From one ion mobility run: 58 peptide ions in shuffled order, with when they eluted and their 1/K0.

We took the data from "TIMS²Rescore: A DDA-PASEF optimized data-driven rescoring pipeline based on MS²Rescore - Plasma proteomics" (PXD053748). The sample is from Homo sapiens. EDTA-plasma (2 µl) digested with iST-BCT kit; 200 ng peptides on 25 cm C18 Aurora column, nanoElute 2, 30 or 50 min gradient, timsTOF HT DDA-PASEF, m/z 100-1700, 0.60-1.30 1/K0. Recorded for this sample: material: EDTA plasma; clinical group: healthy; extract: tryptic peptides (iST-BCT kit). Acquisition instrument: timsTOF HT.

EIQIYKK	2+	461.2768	15.7	0.796
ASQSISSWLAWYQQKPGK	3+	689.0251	50.5	0.925
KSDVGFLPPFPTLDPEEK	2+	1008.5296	51.4	1.207
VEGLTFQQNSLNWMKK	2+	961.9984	48.5	1.195
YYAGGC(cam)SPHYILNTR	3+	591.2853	35.1	0.851
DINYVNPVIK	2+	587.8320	45.7	0.909
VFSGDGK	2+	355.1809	6.9	0.715
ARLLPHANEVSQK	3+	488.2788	15.2	0.868
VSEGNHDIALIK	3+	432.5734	29.4	0.785
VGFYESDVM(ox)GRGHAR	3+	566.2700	20.5	0.822
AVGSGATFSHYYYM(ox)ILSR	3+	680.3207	49.2	0.889
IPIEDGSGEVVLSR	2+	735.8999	44.9	1.005
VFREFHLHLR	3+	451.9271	36.7	0.788
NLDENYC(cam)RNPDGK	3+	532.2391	13.6	0.797
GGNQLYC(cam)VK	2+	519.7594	21.1	0.826
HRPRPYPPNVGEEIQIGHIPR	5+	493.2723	41.4	0.801
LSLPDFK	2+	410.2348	47.6	0.739
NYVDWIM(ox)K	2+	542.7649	45.2	0.842
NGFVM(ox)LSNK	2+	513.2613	29.0	0.851
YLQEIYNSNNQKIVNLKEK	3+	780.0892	40.7	1.009
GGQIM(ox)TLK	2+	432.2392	14.0	0.782
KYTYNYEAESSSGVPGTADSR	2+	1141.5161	28.5	1.223
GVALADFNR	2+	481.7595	38.2	0.824
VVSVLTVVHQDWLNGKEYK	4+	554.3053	49.8	0.859
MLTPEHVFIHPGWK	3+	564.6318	46.9	0.811
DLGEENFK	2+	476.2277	27.8	0.820
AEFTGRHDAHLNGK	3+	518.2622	8.7	0.796
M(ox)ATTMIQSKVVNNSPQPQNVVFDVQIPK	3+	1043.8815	49.8	1.064
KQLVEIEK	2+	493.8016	19.2	0.847
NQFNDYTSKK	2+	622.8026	12.2	0.904
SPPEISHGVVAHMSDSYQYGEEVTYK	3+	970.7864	45.2	1.040
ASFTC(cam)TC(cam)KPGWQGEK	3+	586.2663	25.2	0.826
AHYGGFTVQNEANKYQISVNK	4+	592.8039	39.7	0.880
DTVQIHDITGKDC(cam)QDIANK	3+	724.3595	31.4	0.929
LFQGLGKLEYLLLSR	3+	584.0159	51.9	0.821
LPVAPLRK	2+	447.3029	23.5	0.825
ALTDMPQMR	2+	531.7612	36.2	0.867
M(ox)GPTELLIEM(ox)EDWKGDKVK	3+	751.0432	46.2	0.993
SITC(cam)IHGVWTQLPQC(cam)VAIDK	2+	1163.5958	49.6	1.263
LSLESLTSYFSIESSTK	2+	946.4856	52.0	1.156
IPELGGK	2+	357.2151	19.9	0.708
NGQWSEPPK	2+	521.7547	15.6	0.873
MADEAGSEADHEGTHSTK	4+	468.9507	6.2	0.805
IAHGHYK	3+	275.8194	0.7	0.643
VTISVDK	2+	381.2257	20.3	0.732
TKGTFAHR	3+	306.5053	3.2	0.657
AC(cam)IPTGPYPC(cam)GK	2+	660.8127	32.5	0.938
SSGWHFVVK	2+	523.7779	37.4	0.852
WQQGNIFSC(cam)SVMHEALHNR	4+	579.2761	47.3	0.869
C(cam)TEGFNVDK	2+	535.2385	19.3	0.835
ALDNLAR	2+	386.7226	19.0	0.781
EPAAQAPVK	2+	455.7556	10.9	0.790
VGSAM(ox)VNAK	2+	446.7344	6.7	0.799
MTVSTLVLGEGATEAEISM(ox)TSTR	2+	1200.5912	50.4	1.264
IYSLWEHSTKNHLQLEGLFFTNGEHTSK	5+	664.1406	49.3	0.997
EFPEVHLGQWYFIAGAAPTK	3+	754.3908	51.5	1.011
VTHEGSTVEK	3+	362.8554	5.0	0.744
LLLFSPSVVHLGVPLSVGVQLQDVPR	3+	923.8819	52.1	1.005